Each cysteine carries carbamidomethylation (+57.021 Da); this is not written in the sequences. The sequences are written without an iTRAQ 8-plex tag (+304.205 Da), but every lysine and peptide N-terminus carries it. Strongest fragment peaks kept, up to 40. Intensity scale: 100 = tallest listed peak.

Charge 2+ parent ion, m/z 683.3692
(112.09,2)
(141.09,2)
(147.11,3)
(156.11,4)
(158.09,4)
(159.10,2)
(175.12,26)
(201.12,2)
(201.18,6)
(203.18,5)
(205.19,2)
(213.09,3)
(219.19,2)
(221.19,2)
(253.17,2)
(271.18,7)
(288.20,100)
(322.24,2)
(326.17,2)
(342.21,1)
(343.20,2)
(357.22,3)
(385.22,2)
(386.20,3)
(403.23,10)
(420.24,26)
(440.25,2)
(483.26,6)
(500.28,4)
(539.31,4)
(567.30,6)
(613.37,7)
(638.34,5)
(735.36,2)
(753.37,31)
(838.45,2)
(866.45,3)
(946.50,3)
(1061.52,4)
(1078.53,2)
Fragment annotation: 175.12 is y1 +R, 288.20 is y2 +L, 403.23 is y3 +N(+0.98), 500.28 is y4 +P, 613.37 is y5 +I, 946.50 is y8 +FAD, 420.24 is b1 +D, 567.30 is b2 +F, 638.34 is b3 +A, 753.37 is b4 +D, 866.45 is b5 +I, 1078.53 is b7 +PN(+0.98), 158.09 is y1-NH3, 271.18 is y2-NH3, 385.22 is y3-H2O, 386.20 is y3-NH3, 483.26 is y4-NH3, 735.36 is b4-H2O, 1061.52 is b7-NH3, 539.31 is a2, 838.45 is a5, 213.09 is PN(+0.98) internal, 326.17 is DIP internal, 112.09 is immonium R-NH3
Best candidate: DFADIPN(+0.98)LR
Conf.: near certain, 99%
Modified residues: deamidation on N7
Molecular formula: C54[13C]7H96N15[15N]O19
Explained intensity: 87%
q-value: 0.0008
Observed mass: 1364.724 Da

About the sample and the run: The specimen is from Capra hircus. Sample conditions: strain: Anhui white goat; material: ovary; itraq mix: prepubertal and pubertal ovaries. Digestion protease: trypsin. Source instrument: Q Exactive HF.